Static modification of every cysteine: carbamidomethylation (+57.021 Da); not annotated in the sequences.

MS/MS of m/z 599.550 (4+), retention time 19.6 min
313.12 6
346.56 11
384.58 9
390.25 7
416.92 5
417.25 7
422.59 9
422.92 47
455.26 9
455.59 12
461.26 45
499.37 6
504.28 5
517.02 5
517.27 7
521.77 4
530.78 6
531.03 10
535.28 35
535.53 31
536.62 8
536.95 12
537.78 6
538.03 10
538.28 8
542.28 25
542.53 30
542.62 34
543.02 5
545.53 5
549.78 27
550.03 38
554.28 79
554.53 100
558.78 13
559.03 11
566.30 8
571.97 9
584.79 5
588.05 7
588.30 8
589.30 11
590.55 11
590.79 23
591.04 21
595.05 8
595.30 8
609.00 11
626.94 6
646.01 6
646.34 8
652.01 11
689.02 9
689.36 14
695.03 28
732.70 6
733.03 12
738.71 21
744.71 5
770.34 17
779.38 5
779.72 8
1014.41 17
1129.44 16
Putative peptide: RIVISRRRNDDEDAKEEMY (99%)
Modifications: none | Theoretical neutral mass: 2394.1710 Da | Explained intensity: 32% | Bonds covered: 11 of 18 | Neutral mass: 2394.171 Da
Fragment ions:
* 313.12 = y2
* 770.34 = y6
* 1014.41 = y8
* 1129.44 = y9
* 346.56 = b8^3+
* 384.58 = b9^3+
* 422.92 = b10^3+
* 461.26 = b11^3+
* 504.28 = b12^3+
* 542.62 = b13^3+
* 566.30 = b14^3+
* 609.00 = b15^3+
* 652.01 = b16^3+
* 695.03 = b17^3+
* 738.71 = b18^3+
* 595.05 = precursor-H2O^4+
* 595.30 = precursor-NH3^4+
* 542.28 = internal RRND

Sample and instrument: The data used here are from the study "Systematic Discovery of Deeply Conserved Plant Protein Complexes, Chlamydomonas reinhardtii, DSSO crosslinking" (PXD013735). Sample species: Chlamydomonas reinhardtii. Native lysate fractionated on BioSep SEC-s-4000; fractions crosslinked with 0.5 mM DSSO for 1 h, ultrafiltered, reduced/alkylated, digested with trypsin or chymotrypsin, C18 desalted; Orbitrap Fusion Lumos, 135 min data-dependent MS2 (CID) and MS3 (HCD) crosslink method. The sample: run type: fraction series; strain: UTEX 90; material: whole-cell native extract; treatment: DSSO crosslinking (0.5 mM, 1 hour); extract: size exclusion chromatography fraction of native extract; fraction: SEC fraction 14. Proteolytic enzyme: chymotrypsin. How were the spectra acquired? On Orbitrap Fusion Lumos, using CID.